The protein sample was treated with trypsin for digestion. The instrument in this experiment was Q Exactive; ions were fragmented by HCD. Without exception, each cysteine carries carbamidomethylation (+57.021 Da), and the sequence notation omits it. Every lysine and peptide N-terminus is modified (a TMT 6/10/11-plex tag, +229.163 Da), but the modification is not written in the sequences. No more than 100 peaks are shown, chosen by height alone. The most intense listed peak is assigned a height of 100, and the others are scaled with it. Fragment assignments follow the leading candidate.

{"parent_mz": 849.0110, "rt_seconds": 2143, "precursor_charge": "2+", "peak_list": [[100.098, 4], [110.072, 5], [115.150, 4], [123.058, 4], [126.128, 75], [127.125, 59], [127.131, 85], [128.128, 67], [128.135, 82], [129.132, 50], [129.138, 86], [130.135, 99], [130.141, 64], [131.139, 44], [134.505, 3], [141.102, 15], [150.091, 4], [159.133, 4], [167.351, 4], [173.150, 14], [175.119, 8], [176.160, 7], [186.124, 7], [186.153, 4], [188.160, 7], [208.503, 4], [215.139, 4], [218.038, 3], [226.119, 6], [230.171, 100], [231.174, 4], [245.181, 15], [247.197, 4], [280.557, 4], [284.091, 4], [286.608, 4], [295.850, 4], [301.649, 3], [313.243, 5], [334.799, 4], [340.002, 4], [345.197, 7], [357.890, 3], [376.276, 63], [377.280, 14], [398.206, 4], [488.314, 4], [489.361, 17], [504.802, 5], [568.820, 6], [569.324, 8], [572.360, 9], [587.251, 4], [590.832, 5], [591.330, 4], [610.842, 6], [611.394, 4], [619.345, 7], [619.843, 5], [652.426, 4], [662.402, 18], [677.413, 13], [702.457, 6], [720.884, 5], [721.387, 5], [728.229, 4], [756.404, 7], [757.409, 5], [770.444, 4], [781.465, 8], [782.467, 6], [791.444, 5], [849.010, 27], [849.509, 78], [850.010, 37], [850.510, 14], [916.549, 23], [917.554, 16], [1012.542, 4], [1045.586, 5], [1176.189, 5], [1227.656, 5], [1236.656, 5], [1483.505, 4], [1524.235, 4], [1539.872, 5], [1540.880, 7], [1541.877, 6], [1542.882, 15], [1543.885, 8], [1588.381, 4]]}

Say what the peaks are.
  126.128 tag reporter
  127.125 tag reporter
  127.131 tag reporter
  128.128 tag reporter
  128.135 tag reporter
  129.132 tag reporter
  129.138 tag reporter
  130.135 tag reporter
  130.141 tag reporter
  131.139 tag reporter
  230.171 cleaved tag
  231.174 cleaved tag M+1
  345.197 b1
  376.276 y1
  377.280 y1 M+1
  489.361 y2
  572.360 KVD internal
  652.426 y3
  702.457 b2
  781.465 y4
  782.467 y4 M+1
  849.010 precursor^2
  916.549 b4
  917.554 b4 M+1
  1045.586 b5

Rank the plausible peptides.
#1 DKVDEYIK	0.98

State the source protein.
NEDD8-conjugating enzyme UBE2F (Ube2f, Q9CY34), residues 174 to 181.

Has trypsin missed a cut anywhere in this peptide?
The sequence shows 1: after K2.